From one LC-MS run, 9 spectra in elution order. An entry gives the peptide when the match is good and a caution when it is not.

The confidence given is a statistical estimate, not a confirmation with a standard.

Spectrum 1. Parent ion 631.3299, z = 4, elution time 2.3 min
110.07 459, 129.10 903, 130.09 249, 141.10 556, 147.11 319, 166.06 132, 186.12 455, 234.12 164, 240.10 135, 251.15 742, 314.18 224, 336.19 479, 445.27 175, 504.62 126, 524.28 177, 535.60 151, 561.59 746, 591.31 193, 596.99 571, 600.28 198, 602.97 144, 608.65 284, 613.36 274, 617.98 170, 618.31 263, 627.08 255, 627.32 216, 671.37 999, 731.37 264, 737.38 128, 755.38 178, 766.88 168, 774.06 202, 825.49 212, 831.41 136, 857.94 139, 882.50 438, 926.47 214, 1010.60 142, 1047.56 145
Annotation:
147.11,y1 +K
445.27,y4 +GQL
671.37,y6 +PE
336.19,y6 2+
1047.56,y10
524.28,y10 2+
186.12,b1 +(cam)-K
314.18,b2 +Q
857.94,b15 2+
926.47,b16 2+ +H
617.98,b16 3+
129.10,y1-H2O
130.09,y1-NH3
627.08,precursor-NH3 4+
110.07,imm(H)
618.31,b16 3+ 13C
627.32,precursor-NH3 4+ 13C
Suggested sequence: (cam)-KQQQQQQQGHKAPAAHPEGQLK - very weak, 20%; or K(cam)QQQQQQQGHKAPAAHPEGQLK - very weak, 15%
The peaks do not settle the modification site.

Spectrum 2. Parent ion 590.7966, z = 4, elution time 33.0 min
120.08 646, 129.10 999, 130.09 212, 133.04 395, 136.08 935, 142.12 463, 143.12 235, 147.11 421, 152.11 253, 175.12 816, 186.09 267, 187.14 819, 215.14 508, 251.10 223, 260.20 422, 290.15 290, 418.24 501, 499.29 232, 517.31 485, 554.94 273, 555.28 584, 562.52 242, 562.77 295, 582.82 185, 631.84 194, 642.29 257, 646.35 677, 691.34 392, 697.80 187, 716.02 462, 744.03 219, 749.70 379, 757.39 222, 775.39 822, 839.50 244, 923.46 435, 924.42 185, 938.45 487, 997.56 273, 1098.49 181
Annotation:
175.12,y1 +R
290.15,y2 +D
418.24,y3 +K
517.31,y4 +V
646.35,y5 +E
775.39,y6 +E
938.45,y7 +Y
1098.49,y8 +C(cam)
642.29,y10 2+ +AN
924.42,y14 2+
716.02,y17 3+ +GIK
749.70,y18 3+ +T
562.52,y18 4+
215.14,b2 +LT
631.84,b11 2+
757.39,y6-H2O
697.80,y11-NH3 2+
187.14,a2
186.09,int AN
133.04,imm(C(cam))
136.08,imm(Y)
562.77,y18 4+ 13C
Suggested sequence: LTGIKH(cam)ELQANC(cam)YEEVKDR - weak, 60%; or LTGIKHE(cam)LQANC(cam)YEEVKDR - very weak, 5%
The peaks do not settle the modification site.

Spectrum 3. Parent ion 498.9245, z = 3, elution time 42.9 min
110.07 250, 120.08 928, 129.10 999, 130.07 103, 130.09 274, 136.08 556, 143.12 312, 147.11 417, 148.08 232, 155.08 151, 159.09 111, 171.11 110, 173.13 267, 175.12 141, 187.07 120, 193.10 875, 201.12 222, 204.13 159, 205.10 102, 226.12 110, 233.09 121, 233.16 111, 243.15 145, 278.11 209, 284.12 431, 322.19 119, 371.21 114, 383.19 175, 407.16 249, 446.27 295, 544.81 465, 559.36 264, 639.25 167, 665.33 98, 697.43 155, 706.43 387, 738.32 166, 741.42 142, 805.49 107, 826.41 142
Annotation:
147.11,y1 +K
204.13,y2 +G
446.27,y4 +NK
559.36,y5 +I
706.43,y6 +F
805.49,y7 +V
544.81,y10 2+ +PGE
278.11,b2 +(cam)-YG
407.16,b3 +E
129.10,y1-H2O
130.09,y1-NH3
193.10,a1
155.08,int PG
187.07,int GE
243.15,int NK
284.12,int GEP
383.19,int PGEV
120.08,imm(F)
136.08,imm(Y)
Suggested sequence: (cam)-YGEPGEVFINKGK - moderate, 70%

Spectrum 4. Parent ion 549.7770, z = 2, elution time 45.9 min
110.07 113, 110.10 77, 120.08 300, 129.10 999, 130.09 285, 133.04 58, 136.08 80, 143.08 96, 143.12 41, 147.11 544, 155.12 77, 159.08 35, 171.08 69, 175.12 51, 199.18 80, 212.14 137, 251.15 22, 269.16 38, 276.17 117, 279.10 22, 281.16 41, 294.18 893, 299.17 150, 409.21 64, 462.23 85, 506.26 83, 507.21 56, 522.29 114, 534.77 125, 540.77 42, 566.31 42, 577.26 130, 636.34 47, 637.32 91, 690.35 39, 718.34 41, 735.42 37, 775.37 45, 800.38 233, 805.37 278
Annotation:
147.11,y1 +K
294.18,y2 +F
409.21,y3 +D
522.29,y4 +L
637.32,y5 +D
800.38,y6 +Y
171.08,b2 +(+26)-SG
299.17,b3 +K
462.23,b4 +Y
577.26,b5 +D
690.35,b6 +L
805.37,b7 +D
129.10,y1-H2O
130.09,y1-NH3
276.17,y2-H2O
281.16,b3-H2O
143.08,a2
540.77,precursor-H2O 2+
279.10,int YD
507.21,int YDLD
120.08,imm(F)
136.08,imm(Y)
Suggested sequence: (+26)-SGKYDLDFK - moderate, 75%

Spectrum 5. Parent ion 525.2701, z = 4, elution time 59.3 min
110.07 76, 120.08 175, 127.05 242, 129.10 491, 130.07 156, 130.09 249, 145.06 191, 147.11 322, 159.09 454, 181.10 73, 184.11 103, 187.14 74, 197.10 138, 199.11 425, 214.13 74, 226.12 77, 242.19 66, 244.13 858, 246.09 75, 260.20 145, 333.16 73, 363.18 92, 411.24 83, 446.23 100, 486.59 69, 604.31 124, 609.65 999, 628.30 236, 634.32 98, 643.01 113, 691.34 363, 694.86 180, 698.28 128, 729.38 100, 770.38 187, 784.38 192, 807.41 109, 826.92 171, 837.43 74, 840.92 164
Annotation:
147.11,y1 +K
260.20,y2 +L
694.86,y11 2+
609.65,y15 3+
807.41,b7
129.10,y1-H2O
130.09,y1-NH3
242.19,y2-H2O
145.06,a1
244.13,a2
214.13,int GR
226.12,int PQ
120.08,imm(F)
159.09,imm(W)
Suggested sequence: (cam)-DVGRPQPGRENFQNWLK - very weak, 35%

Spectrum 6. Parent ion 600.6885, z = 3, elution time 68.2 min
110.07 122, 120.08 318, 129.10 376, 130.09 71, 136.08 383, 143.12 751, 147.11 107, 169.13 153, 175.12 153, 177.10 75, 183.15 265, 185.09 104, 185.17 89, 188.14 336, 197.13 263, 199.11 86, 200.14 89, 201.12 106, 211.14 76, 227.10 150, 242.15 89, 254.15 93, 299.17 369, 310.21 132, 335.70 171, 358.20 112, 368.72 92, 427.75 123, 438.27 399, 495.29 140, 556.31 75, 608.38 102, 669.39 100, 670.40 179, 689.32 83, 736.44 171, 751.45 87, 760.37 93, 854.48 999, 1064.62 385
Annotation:
175.12,y1 +R
670.40,y7
335.70,y7 2+
854.48,y9 +PS
427.75,y9 2+
1064.62,y11 +PL
751.45,y15 2+
299.17,b2 +(cam)-LQ
495.29,b4 +PV
608.38,b5 +L
736.44,b6 +Q
143.12,a1
169.13,int PV-CO
183.15,int PL-CO
185.09,int PS
197.13,int PV
211.14,int PL
242.15,int LQ
254.15,int PGV
310.21,int PVL
438.27,int QPVL
Suggested sequence: (cam)-LQPVLQPLPSPGVGGKR - very weak, 35%

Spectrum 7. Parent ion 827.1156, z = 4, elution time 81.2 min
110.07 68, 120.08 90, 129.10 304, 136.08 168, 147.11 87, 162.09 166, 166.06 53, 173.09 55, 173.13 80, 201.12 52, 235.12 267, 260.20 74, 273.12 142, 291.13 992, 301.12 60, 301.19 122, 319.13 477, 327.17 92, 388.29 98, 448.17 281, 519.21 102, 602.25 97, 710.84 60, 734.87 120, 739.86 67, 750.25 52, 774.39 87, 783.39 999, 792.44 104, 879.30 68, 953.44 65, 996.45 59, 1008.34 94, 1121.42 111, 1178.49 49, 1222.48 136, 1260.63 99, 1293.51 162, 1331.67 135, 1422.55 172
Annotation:
147.11,y1 +K
260.20,y2 +L
388.29,y3 +K
1260.63,y10
1331.67,y11 +A
734.87,y12 2+ +H
783.39,y13 2+ +P
996.45,y25 3+
319.13,b2 +(+26)-EY
448.17,b3 +E
519.21,b4 +A
129.10,y1-H2O
774.39,y13-H2O 2+
301.12,b2-H2O
602.25,b5-H2O
291.13,a2
173.09,int AT
173.13,int TV-CO
201.12,int TV
235.12,int PH
110.07,imm(H)
120.08,imm(F)
136.08,imm(Y)
Suggested sequence: (+26)-EYEATLEEC(cam)C(cam)AKDDPHAC(cam)YSTVFDKLK - weak, 40%

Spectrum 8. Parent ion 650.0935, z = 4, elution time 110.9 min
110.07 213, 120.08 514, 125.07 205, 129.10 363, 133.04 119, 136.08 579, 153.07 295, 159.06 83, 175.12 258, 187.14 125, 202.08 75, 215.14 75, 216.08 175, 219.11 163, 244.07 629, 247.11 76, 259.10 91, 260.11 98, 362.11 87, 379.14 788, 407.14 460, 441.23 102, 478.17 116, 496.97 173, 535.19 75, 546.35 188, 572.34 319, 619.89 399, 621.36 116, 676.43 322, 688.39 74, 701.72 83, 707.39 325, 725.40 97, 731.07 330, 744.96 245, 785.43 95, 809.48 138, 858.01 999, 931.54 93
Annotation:
175.12,y1 +R
546.35,y10 2+
619.89,y11 2+ +F
676.43,y12 2+ +I
744.96,y13 2+ +H
496.97,y13 3+
809.48,y14 2+ +E
858.01,y15 2+ +P
572.34,y15 3+
931.54,y16 2+ +F
621.36,y16 3+
688.39,y18 3+ +SN
707.39,y19 3+ +G
731.07,y20 3+ +A
785.43,y21 3+ +Y
244.07,b2 +(+26)-C(cam)G
407.14,b3 +Y
478.17,b4 +A
535.19,b5 +G
159.06,a1
216.08,a2
379.14,a3
202.08,int SN
259.10,int GSN
110.07,imm(H)
120.08,imm(F)
133.04,imm(C(cam))
136.08,imm(Y)
Suggested sequence: (+26)-C(cam)GYAGSNFPEHIFPALVGRPIIR - strong, 90%
Monoisotopic mass: 2596.3373 Da | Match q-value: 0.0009 | Taxon: Homo sapiens

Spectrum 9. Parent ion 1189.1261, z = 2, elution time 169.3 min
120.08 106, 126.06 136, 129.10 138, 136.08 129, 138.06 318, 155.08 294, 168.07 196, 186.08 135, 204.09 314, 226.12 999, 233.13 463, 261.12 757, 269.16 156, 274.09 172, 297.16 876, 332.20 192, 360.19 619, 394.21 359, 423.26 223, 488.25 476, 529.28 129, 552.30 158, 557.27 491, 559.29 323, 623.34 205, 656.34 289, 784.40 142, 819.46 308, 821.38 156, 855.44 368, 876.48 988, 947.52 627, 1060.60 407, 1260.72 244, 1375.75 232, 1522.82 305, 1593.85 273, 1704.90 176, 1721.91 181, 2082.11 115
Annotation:
423.26,y3 +YLK
552.30,y4 +E
623.34,y5 +A
819.46,y7 +PV
876.48,y8 +G
947.52,y9 +A
1060.60,y10 +L
1260.72,y12 +SL
1375.75,y13 +D
1522.82,y14 +F
1593.85,y15 +A
1721.91,y16 +Q
155.08,b2 +(+26)-AG
226.12,b3 +A
297.16,b4 +A
394.21,b5 +P
557.27,b6 +Y
656.34,b7 +V
784.40,b8 +Q
855.44,b9 +A
129.10,y1-H2O
1704.90,y16-NH3
269.16,a4
529.28,a6
233.13,int PY-CO
261.12,int PY
360.19,int PYV
488.25,int PYVQ
559.29,int PYVQA
120.08,imm(F)
136.08,imm(Y)
Suggested sequence: (+26)-AGAAPYVQAFDSLLAGPVAEYLK - strong, 90%
Monoisotopic mass: 2376.2365 Da | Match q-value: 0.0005 | Taxon: Homo sapiens

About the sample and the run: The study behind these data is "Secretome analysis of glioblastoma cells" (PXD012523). Source species: Homo sapiens. The study asks which proteins glioblastoma cells secrete under hypoxia in a PERK-dependent way. Conditioned serum-free media from LN308 cells were collected after 72 h under hypoxia or normoxia, with or without the PERK inhibitor GSK2606414, and analysed by label-free shotgun proteomics. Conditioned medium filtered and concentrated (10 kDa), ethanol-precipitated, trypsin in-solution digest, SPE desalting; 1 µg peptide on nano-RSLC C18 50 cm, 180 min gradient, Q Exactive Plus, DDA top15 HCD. Sample details: strain: LN308 glioblastoma cell line; material: conditioned medium (secretome); medium: serum-free DMEM; extract: ethanol-precipitated proteins, tryptic digest. The sample was digested using trypsin. Precursor fragmentation: HCD.